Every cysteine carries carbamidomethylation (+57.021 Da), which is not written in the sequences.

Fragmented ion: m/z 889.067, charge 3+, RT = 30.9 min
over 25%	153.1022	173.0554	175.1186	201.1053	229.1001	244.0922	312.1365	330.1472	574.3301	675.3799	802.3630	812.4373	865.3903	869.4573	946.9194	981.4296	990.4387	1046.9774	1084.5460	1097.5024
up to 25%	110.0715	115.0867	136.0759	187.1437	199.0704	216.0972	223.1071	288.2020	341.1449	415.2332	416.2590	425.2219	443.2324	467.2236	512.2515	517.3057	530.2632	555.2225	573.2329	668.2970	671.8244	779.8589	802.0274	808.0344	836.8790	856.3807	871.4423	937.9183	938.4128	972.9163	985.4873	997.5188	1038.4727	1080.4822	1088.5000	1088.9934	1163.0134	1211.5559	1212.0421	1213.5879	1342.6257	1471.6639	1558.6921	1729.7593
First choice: DGAPMTLSYGNSEEESQGHTGTQLR [near certain, 99%]
Modifications: none
Elemental formula: C108H169N33O44S
Monoisotopic mass: 2664.1722 Da
Bond coverage: 23 of 24
Precursor neutral mass: 2664.179 Da
Order taken from the database: D1-G2
Peak assignments: 110.0715 imm(H), 136.0759 imm(Y), 173.0554 b2+, 175.1186 y1+, 201.1053 int(PM-CO), 216.0972 a3+, 229.1001 int(PM), 244.0922 b3+, 288.2020 y2+, 312.1365 int(PMT-H2O), 330.1472 int(PMT), 341.1449 b4+, 416.2590 y3+, 443.2324 int(PMTL), 517.3057 y4+, 530.2632 int(PMTLS), 555.2225 b6-H2O+, 573.2329 b6+, 574.3301 y5+, 671.8244 y12++, 675.3799 y6+, 779.8589 y14++, 808.0344 y22+++, 812.4373 y7+, 836.8790 y15++, 856.3807 y16-H2O++, 865.3903 y16++, 869.4573 y8+, 937.9183 y17-H2O++, 938.4128 y17-NH3++, 946.9194 y17++, 981.4296 y18-H2O++, 990.4387 y18++, 997.5188 y9+, 1038.4727 y19-NH3++, 1046.9774 y19++, 1084.5460 y10+, 1088.5000 y20-H2O++, 1088.9934 y20-NH3++, 1097.5024 y20++, 1163.0134 y21++, 1211.5559 y22++, 1213.5879 y11+, 1342.6257 y12+, 1471.6639 y13+, 1558.6921 y14+, 1729.7593 y16+

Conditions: Digestion enzyme: trypsin. How were the spectra acquired? On Q Exactive, using HCD.